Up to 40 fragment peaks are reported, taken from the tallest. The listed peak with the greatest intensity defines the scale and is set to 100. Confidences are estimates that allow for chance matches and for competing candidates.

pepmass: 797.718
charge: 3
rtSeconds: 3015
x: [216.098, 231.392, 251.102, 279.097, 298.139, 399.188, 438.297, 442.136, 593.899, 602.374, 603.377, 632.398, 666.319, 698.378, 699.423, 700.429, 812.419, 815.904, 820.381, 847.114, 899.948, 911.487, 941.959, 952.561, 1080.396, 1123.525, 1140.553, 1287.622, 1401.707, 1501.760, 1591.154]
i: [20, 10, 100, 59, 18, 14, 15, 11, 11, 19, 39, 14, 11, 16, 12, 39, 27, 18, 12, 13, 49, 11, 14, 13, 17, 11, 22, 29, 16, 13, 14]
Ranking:
#1 DYVNTPAETLFNDVNHLC[Carbamidomethyl]LR (prob. 90%)
Elemental formula: C104H159N29O34S | Monoisotopic mass: 2390.1325 Da | Bond coverage: 9 of 19 | Source protein: alpha-amylase (CTHT_0020660, G0S3D9) | Neutral mass: 2390.132 Da
Fragment ions: 251.102 (a2); 279.097 (b2); 899.948 (y15(2+)); 1287.622 (y10); 812.419 (y6); 1140.553 (y9); 216.098 (internal-NT); 298.139 (internal-PAE); 815.904 (y13(2+)); 698.378 (y5); 941.959 (y16-NH3(2+)); 399.188 (internal-TPAE); 1501.760 (y12); 911.487 (y7); 1123.525 (y9-NH3)

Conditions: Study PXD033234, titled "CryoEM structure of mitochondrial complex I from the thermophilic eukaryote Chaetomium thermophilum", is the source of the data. Sample origin: Thermochaetoides thermophila. Enzyme used for proteolysis: trypsin. The instrument in this experiment was Orbitrap Fusion Lumos; ions were fragmented by HCD.